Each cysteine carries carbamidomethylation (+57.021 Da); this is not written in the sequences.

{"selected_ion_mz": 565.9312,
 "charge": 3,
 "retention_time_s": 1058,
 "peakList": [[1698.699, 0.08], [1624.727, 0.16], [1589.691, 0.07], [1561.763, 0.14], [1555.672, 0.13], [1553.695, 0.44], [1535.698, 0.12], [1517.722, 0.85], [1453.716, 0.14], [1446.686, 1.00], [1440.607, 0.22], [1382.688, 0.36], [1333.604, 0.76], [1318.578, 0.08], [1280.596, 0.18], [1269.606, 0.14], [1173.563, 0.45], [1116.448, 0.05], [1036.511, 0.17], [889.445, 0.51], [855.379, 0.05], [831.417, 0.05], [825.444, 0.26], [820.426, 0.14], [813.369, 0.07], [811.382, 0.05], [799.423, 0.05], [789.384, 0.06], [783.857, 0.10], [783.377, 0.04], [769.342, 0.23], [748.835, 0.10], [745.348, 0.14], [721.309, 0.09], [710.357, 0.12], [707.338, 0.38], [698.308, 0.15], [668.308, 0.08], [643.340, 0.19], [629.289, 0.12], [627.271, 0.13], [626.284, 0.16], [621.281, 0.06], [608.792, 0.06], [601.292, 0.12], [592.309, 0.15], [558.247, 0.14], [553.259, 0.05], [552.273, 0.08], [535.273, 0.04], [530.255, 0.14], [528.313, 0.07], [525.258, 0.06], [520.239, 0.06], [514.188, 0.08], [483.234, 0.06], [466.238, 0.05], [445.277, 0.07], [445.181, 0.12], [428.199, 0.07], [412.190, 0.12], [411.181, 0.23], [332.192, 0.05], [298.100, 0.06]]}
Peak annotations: y12 1553.695 | y6 707.338 | y11 1440.607 | y6-64 643.340 | y10 1280.596 | y13 1624.727 | b6-18 698.308 | y5 592.309 | y7 820.426 | y12-18 1535.698 | y5-64 528.313 | y4 445.277 | y3 332.192
First choice: AALCH[Oxidation]FCIDM[Oxidation]LNAK
Probability: 0.60
Not ruled out: nothing close

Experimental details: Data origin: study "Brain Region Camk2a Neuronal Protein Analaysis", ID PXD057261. The sample is from Mus musculus. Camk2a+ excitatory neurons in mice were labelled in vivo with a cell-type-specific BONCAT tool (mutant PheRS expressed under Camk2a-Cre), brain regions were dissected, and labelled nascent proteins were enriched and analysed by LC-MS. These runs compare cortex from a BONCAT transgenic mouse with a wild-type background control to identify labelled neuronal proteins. Sample details: extract: BONCAT-labelled protein enrichment (DBCO beads). Proteins were digested with trypsin. Spectra from timsTOF Pro.